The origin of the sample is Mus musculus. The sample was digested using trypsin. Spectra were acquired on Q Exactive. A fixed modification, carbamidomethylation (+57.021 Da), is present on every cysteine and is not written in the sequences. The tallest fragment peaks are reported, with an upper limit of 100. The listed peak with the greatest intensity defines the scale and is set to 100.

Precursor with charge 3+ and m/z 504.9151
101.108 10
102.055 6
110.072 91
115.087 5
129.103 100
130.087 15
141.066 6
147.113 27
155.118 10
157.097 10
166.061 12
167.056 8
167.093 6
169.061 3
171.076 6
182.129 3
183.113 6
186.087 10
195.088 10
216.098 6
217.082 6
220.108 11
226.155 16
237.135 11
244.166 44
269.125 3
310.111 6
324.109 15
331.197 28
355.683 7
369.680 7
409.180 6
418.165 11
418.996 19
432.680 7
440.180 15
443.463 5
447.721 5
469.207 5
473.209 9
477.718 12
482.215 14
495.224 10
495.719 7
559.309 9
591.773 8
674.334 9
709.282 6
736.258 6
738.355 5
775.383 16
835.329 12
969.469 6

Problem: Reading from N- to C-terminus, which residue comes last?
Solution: Lysine (K).

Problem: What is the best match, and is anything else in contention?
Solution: KANTEGHTDIDSPK
ID confidence: firm
Next best: -

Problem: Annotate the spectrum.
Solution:
y1-H2O 129.103
imm(H) 110.072
y2 244.166
y3 331.197
y1 147.113
y2-H2O 226.155
y7 775.383
y1-NH3 130.087
b9(2+) 477.718
int. GH 195.088
a1 101.108
int. AN 186.087
y3-H2O(2+) 157.097
y6 674.334
y5 559.309
b11(2+) 591.773
b7(2+) 369.680
y9 969.469
int. TD 217.082
imm(E) 102.055
int. NT 216.098
int. GH-CO 167.093
b2-NH3 183.113
b7 738.355
y8-H2O(2+) 447.721
b9-NH3(2+) 469.207
b2-H2O 182.129

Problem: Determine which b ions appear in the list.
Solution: b7, b9 and b11.

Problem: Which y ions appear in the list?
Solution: y1, y2, y3, y5, y6, y7 and y9.